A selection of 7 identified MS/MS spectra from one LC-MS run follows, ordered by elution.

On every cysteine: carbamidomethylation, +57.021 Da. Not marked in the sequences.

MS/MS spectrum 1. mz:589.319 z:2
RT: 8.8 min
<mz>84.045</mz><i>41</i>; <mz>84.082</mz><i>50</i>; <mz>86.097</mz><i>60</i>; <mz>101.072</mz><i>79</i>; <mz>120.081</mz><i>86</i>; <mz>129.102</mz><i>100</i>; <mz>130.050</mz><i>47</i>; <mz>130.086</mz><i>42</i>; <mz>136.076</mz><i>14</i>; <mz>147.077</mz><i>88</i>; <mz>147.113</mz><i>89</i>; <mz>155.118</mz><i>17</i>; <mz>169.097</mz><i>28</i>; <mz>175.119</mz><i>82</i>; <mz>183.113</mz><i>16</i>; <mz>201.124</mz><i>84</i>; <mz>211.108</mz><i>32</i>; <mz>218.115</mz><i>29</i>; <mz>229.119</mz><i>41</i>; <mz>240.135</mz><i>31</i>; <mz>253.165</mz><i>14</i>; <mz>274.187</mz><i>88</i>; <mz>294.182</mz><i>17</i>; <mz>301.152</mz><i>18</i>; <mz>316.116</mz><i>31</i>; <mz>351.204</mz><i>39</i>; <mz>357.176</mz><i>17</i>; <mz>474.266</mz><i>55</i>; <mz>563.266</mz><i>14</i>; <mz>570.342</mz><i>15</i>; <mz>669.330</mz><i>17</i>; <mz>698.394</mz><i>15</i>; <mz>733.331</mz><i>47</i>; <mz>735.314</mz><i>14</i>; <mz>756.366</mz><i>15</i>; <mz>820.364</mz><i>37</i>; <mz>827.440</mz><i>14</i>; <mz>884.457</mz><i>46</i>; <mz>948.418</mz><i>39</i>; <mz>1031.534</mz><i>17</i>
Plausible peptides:
* LRGAATQEGFK, probability 0.99
Calculated mass: 1176.6251 Da | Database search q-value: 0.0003 | Protein match: Probable cytosol aminopeptidase (pepA, Q1D2K4) | Neutral mass: 1176.623 Da
Ions assigned: 84.045 [imm E-H2O]; 84.082 [imm K-NH3]; 86.097 [imm L/I]; 101.072 [imm Q]; 120.081 [imm F]; 129.102 [y1-H2O]; 130.086 [y1-NH3]; 147.113 [y1]; 253.165 [b2-NH3]; 294.182 [y2]; 301.152 [internal ATQ]; 351.204 [y3]; 570.342 [b6]; 698.394 [b7]; 827.440 [b8]; 884.457 [b9]; 1031.534 [b10]

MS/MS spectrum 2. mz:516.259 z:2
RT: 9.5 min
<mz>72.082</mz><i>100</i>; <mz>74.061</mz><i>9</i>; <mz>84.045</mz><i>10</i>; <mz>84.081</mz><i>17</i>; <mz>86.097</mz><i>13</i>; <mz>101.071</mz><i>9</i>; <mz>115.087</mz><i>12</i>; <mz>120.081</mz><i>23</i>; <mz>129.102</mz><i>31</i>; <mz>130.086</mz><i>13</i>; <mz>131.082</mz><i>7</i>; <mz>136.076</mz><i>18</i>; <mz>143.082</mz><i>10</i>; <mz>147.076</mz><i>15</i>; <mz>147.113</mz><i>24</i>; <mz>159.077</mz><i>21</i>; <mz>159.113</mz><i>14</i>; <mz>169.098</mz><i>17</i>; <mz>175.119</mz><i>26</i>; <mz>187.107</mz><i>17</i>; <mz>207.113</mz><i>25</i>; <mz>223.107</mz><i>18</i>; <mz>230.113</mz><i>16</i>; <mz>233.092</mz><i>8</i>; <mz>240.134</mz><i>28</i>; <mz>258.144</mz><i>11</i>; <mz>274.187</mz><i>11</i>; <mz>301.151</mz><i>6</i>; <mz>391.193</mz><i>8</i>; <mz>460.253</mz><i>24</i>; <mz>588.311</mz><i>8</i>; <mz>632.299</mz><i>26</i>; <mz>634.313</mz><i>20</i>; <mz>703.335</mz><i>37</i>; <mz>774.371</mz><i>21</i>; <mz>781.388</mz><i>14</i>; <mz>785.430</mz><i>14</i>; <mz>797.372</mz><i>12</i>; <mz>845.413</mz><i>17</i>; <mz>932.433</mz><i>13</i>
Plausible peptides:
* TGADVQVGER, probability 0.95
Calculated mass: 1030.5043 Da | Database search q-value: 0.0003 | Protein match: Exodeoxyribonuclease 7 large subunit (xseA, Q1D3G0) | Neutral mass: 1030.503 Da
Ions assigned: 72.082 [imm V]; 74.061 [a1]; 84.045 [imm E-H2O]; 101.071 [imm Q]; 131.082 [a2]; 159.077 [b2]; 175.119 [y1]; 230.113 [b3]; 460.253 [y4]; 588.311 [y5]

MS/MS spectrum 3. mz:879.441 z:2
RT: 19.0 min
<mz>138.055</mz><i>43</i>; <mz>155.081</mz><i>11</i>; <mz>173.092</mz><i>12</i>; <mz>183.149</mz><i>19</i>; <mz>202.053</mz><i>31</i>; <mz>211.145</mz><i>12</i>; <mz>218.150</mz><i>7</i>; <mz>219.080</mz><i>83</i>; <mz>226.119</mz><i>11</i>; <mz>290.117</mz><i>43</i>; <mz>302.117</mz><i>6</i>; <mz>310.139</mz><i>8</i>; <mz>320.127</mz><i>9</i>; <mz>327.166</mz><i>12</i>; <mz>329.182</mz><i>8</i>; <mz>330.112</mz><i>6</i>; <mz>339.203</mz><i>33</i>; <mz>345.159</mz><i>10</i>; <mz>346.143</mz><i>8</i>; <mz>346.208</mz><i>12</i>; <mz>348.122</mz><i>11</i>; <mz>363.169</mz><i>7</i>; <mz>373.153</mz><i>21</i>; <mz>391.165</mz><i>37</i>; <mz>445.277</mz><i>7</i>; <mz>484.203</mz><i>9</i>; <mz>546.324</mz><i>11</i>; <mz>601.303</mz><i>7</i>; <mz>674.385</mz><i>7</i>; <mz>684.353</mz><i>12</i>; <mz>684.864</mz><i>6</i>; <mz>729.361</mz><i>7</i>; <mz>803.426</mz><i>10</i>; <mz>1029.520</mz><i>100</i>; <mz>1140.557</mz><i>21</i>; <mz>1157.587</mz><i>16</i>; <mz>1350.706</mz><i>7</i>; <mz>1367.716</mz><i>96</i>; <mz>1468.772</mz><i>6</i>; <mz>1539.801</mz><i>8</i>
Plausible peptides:
* AM(+15.99)ATPIQPEEQTVQAK, probability 0.99
Calculated mass: 1756.8666 Da | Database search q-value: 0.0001 | Protein match: 28 kDa outer membrane protein (MXAN_7203, Q1CWA7) | Neutral mass: 1756.867 Da
Ions assigned: 155.081 [b2-CH4SO]; 173.092 [internal AT]; 183.149 [internal PI-CO]; 211.145 [internal PI]; 218.150 [y2]; 219.080 [b2]; 226.119 [b3-CH4SO]; 290.117 [b3]; 302.117 [internal M(+15.99)AT-H2O]; 320.127 [internal M(+15.99)AT]; 327.166 [b4-CH4SO]; 329.182 [y3-NH3]; 339.203 [internal PIQ]; 346.208 [y3]; 363.169 [a4]; 373.153 [b4-H2O]; 391.165 [b4]; 445.277 [y4]; 484.203 [internal QPEE]; 546.324 [y5]; 601.303 [b6]; 674.385 [y6]; 729.361 [b7]; 803.426 [y7]; 1029.520 [y9]; 1140.557 [y10-NH3]; 1157.587 [y10]; 1367.716 [y12]; 1468.772 [y13]; 1539.801 [y14]

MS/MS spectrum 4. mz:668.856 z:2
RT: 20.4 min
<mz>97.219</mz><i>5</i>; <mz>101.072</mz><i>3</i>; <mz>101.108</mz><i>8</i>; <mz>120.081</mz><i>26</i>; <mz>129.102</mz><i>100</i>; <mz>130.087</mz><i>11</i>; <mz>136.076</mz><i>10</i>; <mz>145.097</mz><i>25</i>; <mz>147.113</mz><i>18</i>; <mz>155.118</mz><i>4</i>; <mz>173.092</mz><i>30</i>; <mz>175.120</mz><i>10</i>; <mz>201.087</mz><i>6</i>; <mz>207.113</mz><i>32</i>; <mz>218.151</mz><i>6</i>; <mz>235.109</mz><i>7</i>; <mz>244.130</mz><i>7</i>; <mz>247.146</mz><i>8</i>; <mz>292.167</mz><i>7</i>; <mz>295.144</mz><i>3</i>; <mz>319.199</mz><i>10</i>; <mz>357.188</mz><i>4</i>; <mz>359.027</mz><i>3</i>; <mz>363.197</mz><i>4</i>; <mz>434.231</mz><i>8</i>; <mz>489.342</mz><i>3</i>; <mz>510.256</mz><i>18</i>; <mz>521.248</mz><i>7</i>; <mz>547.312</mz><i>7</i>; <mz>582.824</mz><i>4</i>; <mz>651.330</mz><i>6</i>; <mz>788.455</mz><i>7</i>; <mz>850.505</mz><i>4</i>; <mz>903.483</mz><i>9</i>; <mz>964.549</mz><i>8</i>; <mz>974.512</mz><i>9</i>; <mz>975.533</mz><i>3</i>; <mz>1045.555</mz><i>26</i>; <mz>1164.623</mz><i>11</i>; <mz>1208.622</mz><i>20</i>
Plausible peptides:
* KYAADLQLDTAK, probability 0.99
Calculated mass: 1335.7034 Da | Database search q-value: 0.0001 | Protein match: Lipoprotein (MXAN_4966, Q1D2K1) | Neutral mass: 1335.697 Da
Ions assigned: 101.072 [imm Q]; 101.108 [a1]; 129.102 [y1-H2O]; 130.087 [y1-NH3]; 136.076 [imm Y]; 147.113 [y1]; 218.151 [y2]; 292.167 [b2]; 319.199 [y3]; 363.197 [b3]; 547.312 [y5]; 788.455 [y7]; 903.483 [b8]; 974.512 [y9]; 1045.555 [y10]; 1208.622 [y11]
Probably co-isolated: TAAENDFVTLKK/2 at m/z 668.86, with 173.092 [b2]; 244.130 [b3]; 489.342 [y4]; 850.505 [y7]; 964.549 [y8]; 1164.623 [y10]

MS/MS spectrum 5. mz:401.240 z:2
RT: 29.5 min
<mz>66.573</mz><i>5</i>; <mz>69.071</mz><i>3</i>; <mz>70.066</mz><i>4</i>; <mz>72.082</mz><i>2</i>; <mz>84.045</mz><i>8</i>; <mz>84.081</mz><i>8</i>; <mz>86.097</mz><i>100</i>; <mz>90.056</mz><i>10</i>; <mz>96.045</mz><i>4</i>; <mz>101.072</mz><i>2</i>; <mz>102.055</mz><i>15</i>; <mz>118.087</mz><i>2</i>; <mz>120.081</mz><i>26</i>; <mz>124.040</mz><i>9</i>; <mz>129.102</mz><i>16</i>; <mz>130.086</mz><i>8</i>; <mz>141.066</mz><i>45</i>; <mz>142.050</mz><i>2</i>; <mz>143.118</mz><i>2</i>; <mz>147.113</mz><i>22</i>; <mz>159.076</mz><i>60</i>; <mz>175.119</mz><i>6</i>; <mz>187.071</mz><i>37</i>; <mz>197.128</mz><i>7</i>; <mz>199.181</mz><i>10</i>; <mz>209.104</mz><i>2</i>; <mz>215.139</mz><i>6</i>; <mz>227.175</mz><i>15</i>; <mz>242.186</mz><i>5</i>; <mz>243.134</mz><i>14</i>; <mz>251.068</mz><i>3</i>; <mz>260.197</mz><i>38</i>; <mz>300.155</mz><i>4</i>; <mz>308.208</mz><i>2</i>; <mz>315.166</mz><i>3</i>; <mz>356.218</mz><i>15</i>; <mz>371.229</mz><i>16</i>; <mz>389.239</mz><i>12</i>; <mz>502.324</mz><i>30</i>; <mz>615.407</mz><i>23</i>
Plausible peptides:
* GEILELK, probability 0.99
Calculated mass: 800.4644 Da | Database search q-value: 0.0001 | Neutral mass: 800.465 Da
Ions assigned: 84.045 [imm E-H2O]; 84.081 [imm K-NH3]; 86.097 [imm L/I]; 102.055 [imm E]; 129.102 [y1-H2O]; 130.086 [y1-NH3]; 147.113 [y1]; 159.076 [a2]; 187.071 [b2]; 199.181 [internal IL-CO]; 215.139 [internal EI-CO]; 227.175 [internal IL]; 242.186 [y2-H2O]; 243.134 [internal EI]; 260.197 [y2]; 300.155 [b3]; 308.208 [y5++]; 356.218 [internal EIL]; 371.229 [y3-H2O]; 389.239 [y3]; 502.324 [y4]; 615.407 [y5]

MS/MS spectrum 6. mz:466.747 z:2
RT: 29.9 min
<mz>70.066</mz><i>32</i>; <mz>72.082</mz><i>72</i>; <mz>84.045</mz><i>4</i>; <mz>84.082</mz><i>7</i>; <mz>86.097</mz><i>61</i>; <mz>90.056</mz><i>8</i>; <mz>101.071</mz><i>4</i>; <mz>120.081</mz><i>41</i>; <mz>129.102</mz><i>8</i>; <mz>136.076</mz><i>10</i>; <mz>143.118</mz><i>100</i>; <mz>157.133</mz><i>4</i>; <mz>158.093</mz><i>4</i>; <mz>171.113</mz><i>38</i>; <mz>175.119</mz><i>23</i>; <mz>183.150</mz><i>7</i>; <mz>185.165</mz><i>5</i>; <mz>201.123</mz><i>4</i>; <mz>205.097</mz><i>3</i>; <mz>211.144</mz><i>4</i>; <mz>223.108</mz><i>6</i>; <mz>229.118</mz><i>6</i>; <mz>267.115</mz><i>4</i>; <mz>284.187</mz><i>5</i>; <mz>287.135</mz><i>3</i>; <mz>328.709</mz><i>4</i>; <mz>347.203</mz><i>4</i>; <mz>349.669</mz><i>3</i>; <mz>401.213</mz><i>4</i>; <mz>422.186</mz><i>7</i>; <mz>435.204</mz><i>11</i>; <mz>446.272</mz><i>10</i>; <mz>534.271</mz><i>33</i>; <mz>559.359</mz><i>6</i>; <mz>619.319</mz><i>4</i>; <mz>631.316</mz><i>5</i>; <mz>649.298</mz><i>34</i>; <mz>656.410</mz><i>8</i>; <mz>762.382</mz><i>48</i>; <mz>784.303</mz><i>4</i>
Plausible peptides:
* AVLDVMER, probability 0.99
Calculated mass: 931.4797 Da | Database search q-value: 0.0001 | Protein match: Uncharacterized protein (MXAN_1339, Q1DCM7) | Neutral mass: 931.479 Da
Ions assigned: 72.082 [imm V]; 84.045 [imm E-H2O]; 86.097 [imm L/I]; 143.118 [a2]; 158.093 [y1-NH3]; 171.113 [b2]; 175.119 [y1]; 201.123 [internal LD-CO]; 229.118 [internal LD]; 287.135 [y2-NH3]; 435.204 [y3]; 534.271 [y4]; 649.298 [y5]; 762.382 [y6]

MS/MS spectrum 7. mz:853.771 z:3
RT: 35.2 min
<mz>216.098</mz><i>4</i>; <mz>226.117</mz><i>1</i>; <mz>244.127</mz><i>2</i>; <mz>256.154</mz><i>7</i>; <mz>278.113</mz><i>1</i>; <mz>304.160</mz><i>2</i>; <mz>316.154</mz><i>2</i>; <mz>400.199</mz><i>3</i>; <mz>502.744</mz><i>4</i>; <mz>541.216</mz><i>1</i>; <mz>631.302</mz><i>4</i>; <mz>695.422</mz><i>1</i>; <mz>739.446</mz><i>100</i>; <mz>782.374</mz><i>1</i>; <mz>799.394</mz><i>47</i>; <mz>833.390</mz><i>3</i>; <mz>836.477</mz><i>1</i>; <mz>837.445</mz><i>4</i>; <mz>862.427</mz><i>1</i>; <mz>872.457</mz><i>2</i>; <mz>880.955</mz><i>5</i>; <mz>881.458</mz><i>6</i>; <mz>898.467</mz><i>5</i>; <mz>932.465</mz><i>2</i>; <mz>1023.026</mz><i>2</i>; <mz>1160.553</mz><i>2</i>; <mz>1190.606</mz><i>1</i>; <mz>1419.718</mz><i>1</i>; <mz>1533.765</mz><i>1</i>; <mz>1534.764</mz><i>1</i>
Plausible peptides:
* GLSQEAYLKAEIDDKVPAPTEER, probability 0.90
Calculated mass: 2558.2864 Da | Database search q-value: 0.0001 | Protein match: Lipoprotein (MXAN_4966, Q1D2K1) | Neutral mass: 2558.291 Da
Ions assigned: 304.160 [y2]; 316.154 [y5++]; 400.199 [y7++]; 631.302 [y5]; 782.374 [y7-NH3]; 799.394 [y7]; 862.427 [b8]; 880.955 [b16++]; 881.458 [b16++ M+1]; 898.467 [y8]; 1023.026 [y18++]; 1190.606 [b11]

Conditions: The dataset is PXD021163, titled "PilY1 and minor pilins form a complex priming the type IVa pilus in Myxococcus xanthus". organism=Myxococcus xanthus DK 1622. The study asks how PilY1 and four minor pilins contribute to type IVa pilus extension in Myxococcus xanthus. Label-free proteomics was used on whole-cell extracts of cells grown on CTT agar and on pull-downs of tagged PilY1.3 or PilW3 against tagged GFP controls, to find interaction partners within the pilus machine. Experimental condition: strain: DK1622 derivative. The proteins were cleaved with trypsin. The instrument in this experiment was Q Exactive.